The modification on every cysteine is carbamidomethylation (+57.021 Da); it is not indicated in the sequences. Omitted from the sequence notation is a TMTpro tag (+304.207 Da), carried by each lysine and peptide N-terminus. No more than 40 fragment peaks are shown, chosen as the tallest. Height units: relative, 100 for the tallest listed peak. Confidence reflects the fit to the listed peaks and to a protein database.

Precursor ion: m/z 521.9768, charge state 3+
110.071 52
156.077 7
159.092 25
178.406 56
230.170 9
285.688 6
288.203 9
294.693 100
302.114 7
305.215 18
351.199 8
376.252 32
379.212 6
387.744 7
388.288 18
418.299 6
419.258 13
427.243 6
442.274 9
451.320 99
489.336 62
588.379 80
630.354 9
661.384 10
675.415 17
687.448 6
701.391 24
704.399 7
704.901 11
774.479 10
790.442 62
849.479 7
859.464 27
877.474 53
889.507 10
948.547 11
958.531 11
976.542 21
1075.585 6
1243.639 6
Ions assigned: 110.071 imm H; 159.092 imm W; 294.693 y(2)++; 302.114 internal WD; 305.215 cleaved tag; 376.252 b(1); 387.744 y(4)++; 451.320 y(1); 489.336 b(2); 588.379 y(2); 675.415 b(3); 687.448 y(3); 774.479 y(4); 790.442 b(4); 849.479 a(5); 859.464 b(5)-H2O; 877.474 b(5); 889.507 y(5); 948.547 a(6); 958.531 b(6)-H2O; 976.542 b(6); 1075.585 y(6)
Putative peptide: ALWDSVHK - firm, 99%
Modified residues: only the fixed ones
Intensity explained: 76%
Cleavages seen: 7 of 7
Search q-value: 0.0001
From protein: Centromere protein L (CENPL, Q8N0S6)
Protein positions: 263-270
Organism: Homo sapiens

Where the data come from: Sample: Homo sapiens. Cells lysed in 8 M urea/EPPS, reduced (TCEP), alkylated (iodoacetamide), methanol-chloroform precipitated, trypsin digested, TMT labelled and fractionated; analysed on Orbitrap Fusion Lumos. The peptides come from proteins digested with trypsin. Recorded with HCD fragmentation (instrument: Orbitrap Fusion Lumos).